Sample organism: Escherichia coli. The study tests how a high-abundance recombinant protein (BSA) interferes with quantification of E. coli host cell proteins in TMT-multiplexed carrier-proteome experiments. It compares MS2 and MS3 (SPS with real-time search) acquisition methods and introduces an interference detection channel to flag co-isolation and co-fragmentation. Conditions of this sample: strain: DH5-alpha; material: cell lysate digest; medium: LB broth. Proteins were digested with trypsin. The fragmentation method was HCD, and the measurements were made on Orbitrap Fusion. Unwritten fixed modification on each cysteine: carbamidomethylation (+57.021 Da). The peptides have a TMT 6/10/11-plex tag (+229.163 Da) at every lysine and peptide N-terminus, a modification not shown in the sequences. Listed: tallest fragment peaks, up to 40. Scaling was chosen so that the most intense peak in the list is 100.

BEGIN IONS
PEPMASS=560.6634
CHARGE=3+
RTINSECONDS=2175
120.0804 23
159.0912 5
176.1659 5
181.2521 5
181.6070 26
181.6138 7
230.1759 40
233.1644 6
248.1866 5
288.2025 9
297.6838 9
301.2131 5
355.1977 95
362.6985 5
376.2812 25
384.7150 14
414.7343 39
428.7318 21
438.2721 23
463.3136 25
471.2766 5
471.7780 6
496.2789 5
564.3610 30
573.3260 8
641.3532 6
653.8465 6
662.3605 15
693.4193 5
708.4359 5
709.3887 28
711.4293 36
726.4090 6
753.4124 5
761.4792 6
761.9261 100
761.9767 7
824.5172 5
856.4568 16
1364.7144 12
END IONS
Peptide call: AHVGDFIFTSK 0.99
Molecular formula: C73[13C]8H124N16[15N]2O20 | Calculated mass: 1678.9448 Da | Intensity explained: 49% | Source protein: Beta sliding clamp (dnaN, P0A990) | Protein positions: 225-235 | Precursor neutral mass: 1678.968 Da | Residues whose order the peaks leave open: V3-G4
Peak identities: b5^2 = 355.1977, y4 = 711.4293, y3 = 564.3610, b5 = 709.3887, y2 = 463.3136, y1 = 376.2812, imm(F) = 120.0804, b2 = 438.2721, b6^2 = 428.7318, b6 = 856.4568, b4^2 = 297.6838, y4-18 = 693.4193, y5 = 824.5172, b1 = 301.2131